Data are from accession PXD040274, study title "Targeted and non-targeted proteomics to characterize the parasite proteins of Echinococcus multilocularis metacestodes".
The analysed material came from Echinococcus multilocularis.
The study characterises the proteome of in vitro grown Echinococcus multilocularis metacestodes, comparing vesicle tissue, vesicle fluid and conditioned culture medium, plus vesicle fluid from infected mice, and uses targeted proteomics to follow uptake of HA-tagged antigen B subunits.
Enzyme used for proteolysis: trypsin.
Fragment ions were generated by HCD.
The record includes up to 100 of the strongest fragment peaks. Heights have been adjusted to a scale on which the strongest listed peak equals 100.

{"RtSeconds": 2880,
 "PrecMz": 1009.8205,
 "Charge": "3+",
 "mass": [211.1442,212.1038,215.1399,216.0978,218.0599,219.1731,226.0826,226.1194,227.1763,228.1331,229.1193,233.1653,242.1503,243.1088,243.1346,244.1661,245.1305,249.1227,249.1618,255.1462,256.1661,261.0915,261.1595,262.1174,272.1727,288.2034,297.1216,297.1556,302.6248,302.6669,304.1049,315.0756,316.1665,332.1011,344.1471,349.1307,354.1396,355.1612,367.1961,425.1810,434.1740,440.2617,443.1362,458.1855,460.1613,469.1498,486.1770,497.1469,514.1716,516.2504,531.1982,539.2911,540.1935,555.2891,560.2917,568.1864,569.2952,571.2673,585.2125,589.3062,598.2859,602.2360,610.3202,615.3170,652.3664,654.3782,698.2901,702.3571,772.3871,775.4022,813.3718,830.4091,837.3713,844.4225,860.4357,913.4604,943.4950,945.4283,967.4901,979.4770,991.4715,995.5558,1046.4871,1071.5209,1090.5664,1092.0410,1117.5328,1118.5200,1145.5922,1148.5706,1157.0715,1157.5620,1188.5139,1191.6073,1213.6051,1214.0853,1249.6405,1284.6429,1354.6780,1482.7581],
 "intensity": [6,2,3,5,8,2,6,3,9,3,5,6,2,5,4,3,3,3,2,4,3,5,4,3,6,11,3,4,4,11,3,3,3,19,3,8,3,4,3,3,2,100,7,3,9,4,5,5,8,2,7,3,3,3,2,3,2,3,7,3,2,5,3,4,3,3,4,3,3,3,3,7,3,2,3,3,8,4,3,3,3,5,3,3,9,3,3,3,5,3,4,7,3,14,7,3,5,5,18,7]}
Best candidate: C[Carbamidomethyl]GNQAAIMELDDNLKYTFLQFDPAPR
Conf.: confident
Runners-up: none
Mods: carbamidomethylation on C1; Mass error: +4.3 ppm; Share of listed intensity explained: 60%; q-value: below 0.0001; Protein match: Serine/threonine-protein phosphatase (EmuJ_001106500, A0A068YEU6); Position in protein: 271-296; Neutral mass: 3026.440 Da
Peak identities:
int. EL-28	215.1399
b2	218.0599
int. NL	228.1331
int. LD	229.1193
int. FL-28	233.1653
int. LQ	242.1503
int. NQ	243.1088
int. EL	243.1346
int. IM	245.1305
int. TF	249.1227
y2-17	255.1462
int. AAI	256.1661
int. ME	261.0915
int. FL	261.1595
y2	272.1727
a3	304.1049
b3-17	315.0756
int. AIM	316.1665
b3	332.1011
int. LDD	344.1471
y4	440.2617
b4-17	443.1362
int. LDDN	458.1855
b4	460.1613
b5-17	514.1716
b5	531.1982
y5	555.2891
b6-17	585.2125
b6	602.2360
b7-17	698.2901
y6	702.3571
y7	830.4091
y8	943.4950
y9	1090.5664
y19^2	1157.0715
y10	1191.6073
y20^2	1213.6051
y22^2	1284.6429
y11	1354.6780
y12	1482.7581